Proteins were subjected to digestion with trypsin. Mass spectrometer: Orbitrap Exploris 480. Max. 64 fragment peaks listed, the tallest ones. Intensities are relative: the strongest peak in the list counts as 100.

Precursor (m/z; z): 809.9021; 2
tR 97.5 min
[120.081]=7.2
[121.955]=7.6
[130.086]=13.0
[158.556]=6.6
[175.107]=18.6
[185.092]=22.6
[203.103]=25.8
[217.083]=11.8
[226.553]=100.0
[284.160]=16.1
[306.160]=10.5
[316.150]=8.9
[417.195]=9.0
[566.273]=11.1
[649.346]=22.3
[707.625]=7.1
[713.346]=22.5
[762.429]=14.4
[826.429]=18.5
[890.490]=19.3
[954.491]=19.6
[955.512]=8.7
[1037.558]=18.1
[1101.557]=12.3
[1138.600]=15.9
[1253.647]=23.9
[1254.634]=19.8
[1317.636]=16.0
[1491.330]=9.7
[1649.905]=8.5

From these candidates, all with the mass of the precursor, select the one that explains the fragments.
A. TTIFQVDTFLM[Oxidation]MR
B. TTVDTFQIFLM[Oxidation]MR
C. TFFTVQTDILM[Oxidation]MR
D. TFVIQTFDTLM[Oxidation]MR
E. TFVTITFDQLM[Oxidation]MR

Answer: B
b and y ions matched in the spectrum: 4 for A, 9 for B, 2 for C, 2 for D and 2 for E.

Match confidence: 90%
Alternative assignments: TTVDTFQIFLMM[Oxidation]R [10%]
Peak identities (best match): 120.081 [imm. F], 175.107 [a2], 185.092 [b2-H2O], 203.103 [b2], 284.160 [b3-H2O], 306.160 [y2], 316.150 [int. TVD], 417.195 [b4], 566.273 [y4], 649.346 [y5-CH4SO], 713.346 [y5], 762.429 [y6-CH4SO], 826.429 [y6], 890.490 [y7-CH4SO], 954.491 [y7], 1037.558 [y8-CH4SO], 1101.557 [y8], 1138.600 [y9-CH4SO], 1317.636 [y10]